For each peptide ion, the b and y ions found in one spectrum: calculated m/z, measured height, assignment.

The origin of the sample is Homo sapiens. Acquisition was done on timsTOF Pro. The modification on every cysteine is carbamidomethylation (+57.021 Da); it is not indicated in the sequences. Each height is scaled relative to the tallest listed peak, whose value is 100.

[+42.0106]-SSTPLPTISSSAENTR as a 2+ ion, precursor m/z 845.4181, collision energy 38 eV
1372.7067 [46] = y13
1171.5841 [22] = b12
1162.5698 [27] = y11
1065.5171 [24] = y10
964.4694 [100] = y9
851.3854 [23] = y8
764.3533 [24] = y7
590.2892 [63] = y5
528.2664 [49] = b5
415.1823 [43] = b4
390.2096 [41] = y3
318.1296 [54] = b3
217.0819 [83] = b2

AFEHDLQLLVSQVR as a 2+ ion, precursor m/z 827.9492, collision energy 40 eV
1170.6841 [52] = y10
1166.6205 [53] = b10
1067.5520 [13] = b9
1055.6571 [55] = y9
942.5731 [56] = y8
841.3839 [35] = b7
814.5145 [88] = y7
713.3253 [65] = b6
701.4304 [56] = y6
600.2413 [55] = b5
588.3464 [47] = y5
489.2780 [81] = y4
485.2143 [100] = b4
402.2459 [37] = y3
274.1874 [68] = y2

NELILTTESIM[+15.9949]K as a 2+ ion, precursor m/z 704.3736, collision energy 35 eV
1164.6544 [11] = y10
1114.5990 [10] = b10
1051.5704 [29] = y9
938.4863 [55] = y8
825.4022 [43] = y7
724.3546 [26] = y6
684.3926 [12] = b6
623.3069 [31] = y5
583.3450 [17] = b5
494.2643 [46] = y4
470.2609 [31] = b4
407.2323 [34] = y3
357.1768 [100] = b3
294.1482 [28] = y2
244.0928 [40] = b2

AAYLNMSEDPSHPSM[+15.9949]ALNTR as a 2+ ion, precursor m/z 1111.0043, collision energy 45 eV
1557.6962 [42] = y14
1341.6216 [14] = y12
1316.5576 [63] = b12
1226.5946 [56] = y11
1179.4987 [76] = b11
1129.5419 [33] = y10
1042.5099 [29] = y9
995.4139 [59] = b9
905.4509 [13] = y8
880.3869 [70] = b8
721.3661 [96] = y6
664.3123 [62] = b6
574.3307 [34] = y5
533.2719 [47] = b5
503.2936 [100] = y4
419.2289 [80] = b4
390.2096 [13] = y3
306.1448 [82] = b3

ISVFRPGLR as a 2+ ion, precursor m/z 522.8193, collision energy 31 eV
870.5196 [69] = b8
844.5152 [35] = y7
757.4355 [40] = b7
745.4468 [54] = y6
700.4141 [54] = b6
603.3613 [37] = b5
598.3784 [36] = y5
442.2773 [100] = y4
345.2245 [42] = y3
201.1234 [87] = b2

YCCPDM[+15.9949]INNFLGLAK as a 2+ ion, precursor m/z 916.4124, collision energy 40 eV
989.5778 [33] = y9
876.4938 [67] = y8
843.2470 [59] = b6
762.4509 [70] = y7
696.2116 [61] = b5
581.1847 [69] = b4
501.3395 [44] = y5
484.1319 [100] = b3
388.2554 [77] = y4
324.1013 [71] = b2

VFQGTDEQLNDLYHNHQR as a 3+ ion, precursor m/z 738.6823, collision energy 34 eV
1309.6396 [6] = y10
1247.5538 [13] = b11
1196.5555 [30] = y9
1082.5126 [27] = y8
1057.9856 [52] = y17 2+
984.4514 [66] = y16 2+
967.4857 [48] = y7
920.4221 [100] = y15 2+
905.4000 [54] = b8
891.9113 [46] = y14 2+
854.4016 [77] = y6
841.3875 [33] = y13 2+
783.8740 [36] = y12 2+
777.3414 [16] = b7
719.3527 [32] = y11 2+
691.3383 [59] = y5
655.3234 [41] = y10 2+
598.7814 [40] = y9 2+
554.2794 [73] = y4
541.7599 [79] = y8 2+
533.2719 [28] = b5
484.2465 [81] = y7 2+
440.2365 [32] = y3
375.2027 [33] = b3
346.1728 [36] = y5 2+
303.1775 [47] = y2
247.1441 [13] = b2

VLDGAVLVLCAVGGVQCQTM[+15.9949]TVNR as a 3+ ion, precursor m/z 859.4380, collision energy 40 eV
1366.6202 [17] = y12
1324.7294 [6] = b14
1309.5988 [22] = y11
1252.5773 [40] = y10
1210.6864 [10] = b12
1182.5770 [47] = y22 2+
1153.5089 [5] = y9
1111.6180 [32] = b11
1061.0343 [20] = y19 2+
1040.5809 [10] = b10
1025.4503 [35] = y8
954.9581 [24] = y17 2+
905.4238 [32] = y16 2+
880.5502 [12] = b9
865.4196 [26] = y7
848.8818 [27] = y15 2+
768.8665 [12] = y14 2+
767.4662 [42] = b8
737.3610 [29] = y6
733.3480 [25] = y13 2+
683.8137 [44] = y12 2+
668.3978 [14] = b7
636.3134 [18] = y5
577.2581 [36] = y9 2+
555.3137 [58] = b6
513.2288 [26] = y8 2+
489.2780 [27] = y4
456.2453 [100] = b5
433.2134 [56] = y7 2+
388.2303 [31] = y3
385.2082 [27] = b4
328.1867 [43] = b3
289.1619 [62] = y2
213.1598 [32] = b2

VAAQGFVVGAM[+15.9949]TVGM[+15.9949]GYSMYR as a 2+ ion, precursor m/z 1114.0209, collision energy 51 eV
1554.6749 [37] = y14
1455.6066 [26] = y13
1327.5480 [31] = y11
1304.6667 [9] = b14
1180.5126 [9] = y10
1047.5292 [50] = b11
980.3964 [53] = y8
923.3750 [20] = y7
776.3396 [42] = y6
772.4352 [31] = b8
673.3668 [55] = b7
574.2984 [50] = b6
556.2548 [100] = y4
469.2228 [34] = y3
427.2299 [50] = b5